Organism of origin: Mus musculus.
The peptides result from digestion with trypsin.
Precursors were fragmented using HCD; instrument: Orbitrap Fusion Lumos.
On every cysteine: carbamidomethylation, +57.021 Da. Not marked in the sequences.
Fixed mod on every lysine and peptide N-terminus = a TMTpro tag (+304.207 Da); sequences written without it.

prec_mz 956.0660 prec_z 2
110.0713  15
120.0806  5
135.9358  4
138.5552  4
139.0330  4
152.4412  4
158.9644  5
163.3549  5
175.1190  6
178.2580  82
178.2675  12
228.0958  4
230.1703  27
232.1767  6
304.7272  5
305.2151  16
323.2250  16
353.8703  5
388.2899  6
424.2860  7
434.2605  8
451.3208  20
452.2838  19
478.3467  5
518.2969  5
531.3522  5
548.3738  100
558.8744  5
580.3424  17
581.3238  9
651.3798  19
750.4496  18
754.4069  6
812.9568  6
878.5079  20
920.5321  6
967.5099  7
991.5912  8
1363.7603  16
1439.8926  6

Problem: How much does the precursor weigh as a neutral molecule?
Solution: Neutral mass: 1910.117 Da; formula: (m/z − 1.00728) × 2.

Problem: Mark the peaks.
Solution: immonium F = 120.0806; cleaved tag = 305.2151; a1+ = 424.2860; y1+ = 451.3208; b1+ = 452.2838; y2-NH3+ = 531.3522; y2+ = 548.3738; b2+ = 580.3424; b3+ = 651.3798; b4+ = 750.4496; b5+ = 878.5079; y6+ = 920.5321; b6+ = 991.5912; b10+ = 1363.7603

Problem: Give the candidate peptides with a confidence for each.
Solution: FQAVQISGLDPK, 0.99

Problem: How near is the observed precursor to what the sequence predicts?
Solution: m/z calculated: 956.0634. Resulting error: +2.7 ppm.

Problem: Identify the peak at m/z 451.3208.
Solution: The ion y1+ gives the peak at m/z 451.3208; it corresponds to the last residue (K), charge 1+.

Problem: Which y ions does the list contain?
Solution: y1, y2 and y6.